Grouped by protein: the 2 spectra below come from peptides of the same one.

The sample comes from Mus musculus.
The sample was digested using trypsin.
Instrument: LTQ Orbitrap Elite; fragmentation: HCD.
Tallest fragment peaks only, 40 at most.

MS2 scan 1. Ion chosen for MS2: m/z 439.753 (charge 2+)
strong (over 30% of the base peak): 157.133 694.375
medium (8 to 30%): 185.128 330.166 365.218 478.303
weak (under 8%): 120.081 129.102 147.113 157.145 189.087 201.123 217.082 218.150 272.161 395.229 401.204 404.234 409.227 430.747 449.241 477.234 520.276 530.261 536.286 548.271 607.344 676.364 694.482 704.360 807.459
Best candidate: AISELFAK (confidence 99%)
Peak assignments:
157.13,a2
694.38,y6
185.13,b2
478.30,y4
330.17,internal-ISE
365.22,y3
218.15,y2
607.34,y5
217.08,internal-SE
477.23,internal-SELF
147.11,y1
430.75,precursor-H2O^2
201.12,y2-NH3
129.10,y1-H2O
807.46,y7
395.23,y7-H2O^2
404.23,y7^2
401.20,b4
676.36,y6-H2O
272.16,b3
120.08,imm(F)
189.09,internal-SE-CO

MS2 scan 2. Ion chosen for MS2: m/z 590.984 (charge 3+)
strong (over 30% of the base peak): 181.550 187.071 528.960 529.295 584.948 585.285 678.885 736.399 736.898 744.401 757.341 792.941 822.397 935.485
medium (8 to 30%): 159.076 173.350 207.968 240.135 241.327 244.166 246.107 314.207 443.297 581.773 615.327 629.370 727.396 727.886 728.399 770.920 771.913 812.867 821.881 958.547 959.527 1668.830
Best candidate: GEIDGNKVTLDWAKPK (confidence 99%)
Peak assignments:
792.94,y14^2
736.90,y13^2 iso1
736.40,y13^2
678.89,y12^2
529.30,y14^3 iso1
187.07,b2
744.40,y6
528.96,y14^3
159.08,a2
443.30,y4
314.21,internal-VTL
629.37,y5
958.55,y8
727.89,y13-NH3^2
244.17,y2
727.40,y13-H2O^2

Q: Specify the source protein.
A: Nucleolin (Ncl, P09405).

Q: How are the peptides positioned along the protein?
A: AISELFAK (328-335), GEIDGNKVTLDWAKPK (630-645).

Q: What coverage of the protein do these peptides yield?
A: Covered: 24 of 707 residues = 3%.